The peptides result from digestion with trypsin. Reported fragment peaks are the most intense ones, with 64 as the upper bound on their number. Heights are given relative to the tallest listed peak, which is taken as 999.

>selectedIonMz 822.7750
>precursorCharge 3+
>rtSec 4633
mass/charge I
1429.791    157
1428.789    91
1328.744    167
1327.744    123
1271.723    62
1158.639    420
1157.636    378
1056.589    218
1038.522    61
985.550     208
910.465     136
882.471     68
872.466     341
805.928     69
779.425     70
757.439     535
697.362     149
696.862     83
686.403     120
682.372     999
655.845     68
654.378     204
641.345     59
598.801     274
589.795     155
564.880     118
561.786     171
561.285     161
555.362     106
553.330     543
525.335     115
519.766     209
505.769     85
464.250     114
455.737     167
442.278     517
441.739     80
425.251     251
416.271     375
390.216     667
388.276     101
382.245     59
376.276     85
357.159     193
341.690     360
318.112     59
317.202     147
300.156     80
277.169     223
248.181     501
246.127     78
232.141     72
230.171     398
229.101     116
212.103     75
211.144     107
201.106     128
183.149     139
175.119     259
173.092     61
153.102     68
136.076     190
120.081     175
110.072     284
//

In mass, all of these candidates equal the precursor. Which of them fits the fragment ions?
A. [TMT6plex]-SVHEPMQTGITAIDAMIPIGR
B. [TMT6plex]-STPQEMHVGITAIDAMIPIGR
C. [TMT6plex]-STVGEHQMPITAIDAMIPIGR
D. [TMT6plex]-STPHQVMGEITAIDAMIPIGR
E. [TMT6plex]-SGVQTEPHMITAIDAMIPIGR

Option A: [TMT6plex]-SVHEPMQTGITAIDAMIPIGR. Number of matched b and y ions: 25 for A, 13 for B, 13 for C, 13 for D and 12 for E.

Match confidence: high, 99%
Marked peaks: 110.072 (imm(H)), 173.092 (int(TA)), 175.119 (y_1), 183.149 (int(IP-CO)), 201.106 (int(PM-CO)), 211.144 (int(IP)), 229.101 (int(PM)), 230.171 (intact tag), 232.141 (y_2), 277.169 (b_3++), 300.156 (int(AID)), 317.202 (b_1), 318.112 (int(DAM)), 341.690 (b_4++), 357.159 (int(PMQ)), 388.276 (a_2), 390.216 (b_5++), 416.271 (b_2), 425.251 (y_4-NH3), 442.278 (y_4), 455.737 (b_6++), 519.766 (b_7++), 525.335 (a_3), 553.330 (b_3), 555.362 (y_5), 561.285 (b_8-H2O++), 561.786 (b_8-H2O++ M+1), 589.795 (b_9-H2O++), 598.801 (b_9++), 654.378 (a_4), 682.372 (b_4), 686.403 (y_6), 696.862 (b_11-H2O++), 757.439 (y_7), 779.425 (b_5), 872.466 (y_8), 882.471 (a_6), 910.465 (b_6), 985.550 (y_9), 1038.522 (b_7), 1056.589 (y_10), 1157.636 (y_11), 1158.639 (y_11 M+1), 1327.744 (y_13), 1328.744 (y_13 M+1), 1428.789 (y_14), 1429.791 (y_14 M+1)